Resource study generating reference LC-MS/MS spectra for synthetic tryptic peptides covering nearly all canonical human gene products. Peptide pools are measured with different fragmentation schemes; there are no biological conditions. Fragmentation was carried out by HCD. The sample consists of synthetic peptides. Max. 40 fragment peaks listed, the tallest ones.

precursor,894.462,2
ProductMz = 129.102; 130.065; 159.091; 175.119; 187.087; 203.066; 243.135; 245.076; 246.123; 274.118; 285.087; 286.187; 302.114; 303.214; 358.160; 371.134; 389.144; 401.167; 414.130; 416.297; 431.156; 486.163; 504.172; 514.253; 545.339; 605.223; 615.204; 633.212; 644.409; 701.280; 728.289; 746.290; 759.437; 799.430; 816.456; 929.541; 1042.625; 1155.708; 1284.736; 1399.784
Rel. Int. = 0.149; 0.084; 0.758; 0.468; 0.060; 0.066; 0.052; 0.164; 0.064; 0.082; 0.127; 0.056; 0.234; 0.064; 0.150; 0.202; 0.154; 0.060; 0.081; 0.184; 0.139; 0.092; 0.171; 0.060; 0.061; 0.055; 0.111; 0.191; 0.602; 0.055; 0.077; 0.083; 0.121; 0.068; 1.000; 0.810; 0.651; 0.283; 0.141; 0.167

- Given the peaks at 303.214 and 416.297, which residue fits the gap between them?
  The observed gap, 113.083, agrees with the residue mass of leucine or isoleucine (L/I), 113.084.

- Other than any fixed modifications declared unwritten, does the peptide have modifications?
  No, there is none to report.

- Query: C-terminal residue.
  That is arginine (R).

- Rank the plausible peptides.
  DSWDELLIGDVELKR
P(correct): 99%

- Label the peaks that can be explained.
  Imm-W = 159.091, y1 = 175.119, b2 = 203.066, int. EL = 243.135, int. DE = 245.076, int. SW-CO = 246.123, int. SW = 274.118, y2-NH3 = 286.187, int. WD = 302.114, y2 = 303.214, int. DEL = 358.160, b3-H2O = 371.134, b3 = 389.144, int. GDVE = 401.167, y3 = 416.297, int. WDE = 431.156, b4-H2O = 486.163, b4 = 504.172, y4 = 545.339, a5 = 605.223, b5-H2O = 615.204, b5 = 633.212, y5 = 644.409, b6-H2O = 728.289, y6 = 759.437, y7-NH3 = 799.430, y7 = 816.456, y8 = 929.541, y9 = 1042.625, y10 = 1155.708, y12 = 1399.784

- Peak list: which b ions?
  b2, b3, b4 and b5.

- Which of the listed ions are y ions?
  y1, y2, y3, y4, y5, y6, y7, y8, y9, y10 and y12.

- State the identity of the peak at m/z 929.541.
  At m/z 929.541 the ion is y8, which denotes the last 8 residues (IGDVELKR), charge 1+.